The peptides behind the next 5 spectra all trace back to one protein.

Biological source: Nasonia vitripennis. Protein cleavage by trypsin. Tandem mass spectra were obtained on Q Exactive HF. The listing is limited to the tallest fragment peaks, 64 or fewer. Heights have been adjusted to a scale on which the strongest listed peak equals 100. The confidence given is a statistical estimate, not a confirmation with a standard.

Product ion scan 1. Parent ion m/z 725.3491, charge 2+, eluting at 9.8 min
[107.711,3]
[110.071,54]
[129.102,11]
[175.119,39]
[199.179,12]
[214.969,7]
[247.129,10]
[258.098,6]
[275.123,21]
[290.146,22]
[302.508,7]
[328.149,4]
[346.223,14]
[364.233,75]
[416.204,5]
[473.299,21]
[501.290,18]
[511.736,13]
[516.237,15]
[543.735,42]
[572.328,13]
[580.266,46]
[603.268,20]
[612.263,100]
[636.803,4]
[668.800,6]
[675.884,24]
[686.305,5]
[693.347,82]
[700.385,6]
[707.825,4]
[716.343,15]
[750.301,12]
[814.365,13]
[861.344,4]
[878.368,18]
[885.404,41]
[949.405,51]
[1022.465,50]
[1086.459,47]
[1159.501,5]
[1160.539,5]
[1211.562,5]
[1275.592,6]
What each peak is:
* 175.12 = y1
* 290.15 = y2
* 516.24 = y4
* 603.27 = y5
* 750.30 = y6
* 878.37 = y7
* 949.41 = y8
* 1086.46 = y9
* 543.74 = y9^2
* 612.26 = y10^2
* 668.80 = y11^2
* 364.23 = b3
* 501.29 = b4
* 572.33 = b5
* 700.39 = b6
* 1160.54 = b10
* 1275.59 = b11
* 686.31 = y6-CH4SO
* 814.37 = y7-CH4SO
* 861.34 = y7-NH3
* 885.40 = y8-CH4SO
* 1022.47 = y9-CH4SO
* 511.74 = y9-CH4SO^2
* 580.27 = y10-CH4SO^2
* 636.80 = y11-CH4SO^2
* 346.22 = b3-H2O
* 199.18 = a2
* 473.30 = a4
* 693.35 = precursor-CH4SO^2
* 716.34 = precursor-H2O^2
* 247.13 = internal-HH-CO
* 275.12 = internal-HH
* 110.07 = H immonium
Leading candidate: LIHHAQM[+15.9949]SPEDR, 99%

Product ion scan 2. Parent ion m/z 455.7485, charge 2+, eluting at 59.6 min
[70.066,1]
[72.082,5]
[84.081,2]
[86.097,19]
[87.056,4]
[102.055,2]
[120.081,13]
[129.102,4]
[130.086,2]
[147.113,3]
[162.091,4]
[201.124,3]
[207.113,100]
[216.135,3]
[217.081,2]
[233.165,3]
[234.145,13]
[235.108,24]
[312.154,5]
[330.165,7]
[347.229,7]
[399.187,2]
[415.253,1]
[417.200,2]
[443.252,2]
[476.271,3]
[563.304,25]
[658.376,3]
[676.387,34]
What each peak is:
* 147.11 = y1
* 234.15 = y2
* 347.23 = y3
* 476.27 = y4
* 563.30 = y5
* 676.39 = y6
* 235.11 = b2
* 129.10 = y1-H2O
* 130.09 = y1-NH3
* 216.14 = y2-H2O
* 658.38 = y6-H2O
* 207.11 = a2
* 201.12 = internal-LS
* 217.08 = internal-SE
* 312.15 = internal-LSE-H2O
* 330.17 = internal-LSE
* 417.20 = internal-SELS
* 443.25 = internal-LSEL
* 84.08 = K-NH3 immonium
* 86.10 = L/I immonium
* 102.06 = E immonium
* 120.08 = F immonium
Leading candidate: SFLSELSK, 99%

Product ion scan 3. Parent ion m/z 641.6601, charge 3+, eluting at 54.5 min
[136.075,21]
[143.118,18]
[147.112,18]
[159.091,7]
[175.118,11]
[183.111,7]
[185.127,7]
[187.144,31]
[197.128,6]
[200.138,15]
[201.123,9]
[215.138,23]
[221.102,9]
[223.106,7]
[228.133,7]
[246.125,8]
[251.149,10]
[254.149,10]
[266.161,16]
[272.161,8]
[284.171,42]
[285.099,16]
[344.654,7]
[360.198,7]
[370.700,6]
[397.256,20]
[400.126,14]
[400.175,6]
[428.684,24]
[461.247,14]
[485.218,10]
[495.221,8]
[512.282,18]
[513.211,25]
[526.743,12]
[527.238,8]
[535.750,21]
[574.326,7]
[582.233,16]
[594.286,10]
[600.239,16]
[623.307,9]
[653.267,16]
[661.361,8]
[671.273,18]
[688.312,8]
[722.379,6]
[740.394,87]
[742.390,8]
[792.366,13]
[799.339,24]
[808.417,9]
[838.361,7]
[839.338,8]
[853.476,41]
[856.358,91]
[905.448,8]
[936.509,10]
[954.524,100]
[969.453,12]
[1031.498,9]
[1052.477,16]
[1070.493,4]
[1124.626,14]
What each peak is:
* 147.11 = y1
* 284.17 = y2
* 397.26 = y3
* 512.28 = y4
* 740.39 = y6
* 370.70 = y6^2
* 853.48 = y7
* 954.52 = y8
* 1124.63 = y10
* 285.10 = b2
* 400.13 = b3
* 513.21 = b4
* 600.24 = b5
* 671.27 = b6
* 799.34 = b7
* 400.18 = b7^2
* 856.36 = b8
* 428.68 = b8^2
* 969.45 = b9
* 1070.49 = b10
* 535.75 = b10^2
* 266.16 = y2-H2O
* 623.31 = y5-H2O
* 722.38 = y6-H2O
* 936.51 = y8-H2O
* 221.10 = b2-CH4SO
* 582.23 = b5-H2O
* 653.27 = b6-H2O
* 792.37 = b8-CH4SO
* 838.36 = b8-H2O
* 839.34 = b8-NH3
* 905.45 = b9-CH4SO
* 1052.48 = b10-H2O
* 526.74 = b10-H2O^2
* 527.24 = b10-NH3^2
* 485.22 = a4
* 183.11 = internal-IS-H2O
* 187.14 = internal-IT-CO
* 197.13 = internal-IT-H2O
* 201.12 = internal-IS
* 215.14 = internal-IT
* 251.15 = internal-IH
* 254.15 = internal-ISA-H2O
* 272.16 = internal-ISA
* 495.22 = internal-EDIH
Leading candidate: M[+15.9949]HDISAQGITLVEDIHK, 98%

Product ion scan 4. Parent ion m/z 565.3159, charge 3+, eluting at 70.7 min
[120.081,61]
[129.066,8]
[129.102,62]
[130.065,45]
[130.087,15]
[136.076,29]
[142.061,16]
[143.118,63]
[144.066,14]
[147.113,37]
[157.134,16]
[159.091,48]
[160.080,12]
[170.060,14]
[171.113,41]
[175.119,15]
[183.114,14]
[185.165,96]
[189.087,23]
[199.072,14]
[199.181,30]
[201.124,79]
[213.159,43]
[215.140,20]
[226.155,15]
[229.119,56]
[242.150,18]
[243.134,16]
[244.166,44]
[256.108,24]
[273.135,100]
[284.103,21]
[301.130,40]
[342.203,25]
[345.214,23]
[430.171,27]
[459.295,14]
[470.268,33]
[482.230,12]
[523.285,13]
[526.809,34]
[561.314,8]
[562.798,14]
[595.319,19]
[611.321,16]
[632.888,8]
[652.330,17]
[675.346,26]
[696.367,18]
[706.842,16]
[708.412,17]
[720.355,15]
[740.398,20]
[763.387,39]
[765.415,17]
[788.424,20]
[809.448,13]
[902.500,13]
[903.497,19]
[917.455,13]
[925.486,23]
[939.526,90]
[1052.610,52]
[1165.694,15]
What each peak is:
* 147.11 = y1
* 244.17 = y2
* 345.21 = y3
* 939.53 = y9
* 470.27 = y9^2
* 1052.61 = y10
* 526.81 = y10^2
* 1165.69 = y11
* 632.89 = y12^2
* 301.13 = b2
* 430.17 = b3
* 129.10 = y1-H2O
* 130.09 = y1-NH3
* 226.16 = y2-H2O
* 284.10 = b2-NH3
* 765.42 = b14-H2O^2
* 273.14 = a2
* 342.20 = internal-EVI
* 159.09 = W immonium
Leading candidate: NWEVIIGSSHIITPK, 99%

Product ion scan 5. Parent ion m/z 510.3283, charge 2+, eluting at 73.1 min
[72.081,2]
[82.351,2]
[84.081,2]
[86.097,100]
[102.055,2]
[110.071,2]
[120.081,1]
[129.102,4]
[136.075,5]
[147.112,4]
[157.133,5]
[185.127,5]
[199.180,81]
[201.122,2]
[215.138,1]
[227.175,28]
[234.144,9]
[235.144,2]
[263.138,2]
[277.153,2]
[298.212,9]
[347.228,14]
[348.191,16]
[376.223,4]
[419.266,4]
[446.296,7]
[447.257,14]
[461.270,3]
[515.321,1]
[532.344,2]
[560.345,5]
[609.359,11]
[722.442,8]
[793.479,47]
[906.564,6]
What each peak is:
* 147.11 = y1
* 234.14 = y2
* 347.23 = y3
* 446.30 = y4
* 609.36 = y5
* 722.44 = y6
* 793.48 = y7
* 906.56 = y8
* 227.18 = b2
* 298.21 = b3
* 129.10 = y1-H2O
* 215.14 = y4-NH3^2
* 199.18 = a2
* 157.13 = internal-IA-CO
* 185.13 = internal-IA
* 201.12 = internal-LS
* 235.14 = internal-YV-CO
* 263.14 = internal-YV
* 277.15 = internal-LY
* 348.19 = internal-ALY
* 376.22 = internal-LYV
* 447.26 = internal-ALYV
* 72.08 = V immonium
* 84.08 = K-NH3 immonium
* 86.10 = L/I immonium
* 136.08 = Y immonium
Leading candidate: IIALYVLSK, 99%

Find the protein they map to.
Protein ROP (100119538, A0A7M7LJ98).

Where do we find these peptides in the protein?
MHDISAQGITLVEDIHK (47-63), IIALYVLSK (408-416), LIHHAQMSPEDR (427-438), NWEVIIGSSHIITPK (563-577), SFLSELSK (578-585).

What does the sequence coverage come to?
10% coverage, from 61 of 591 residues.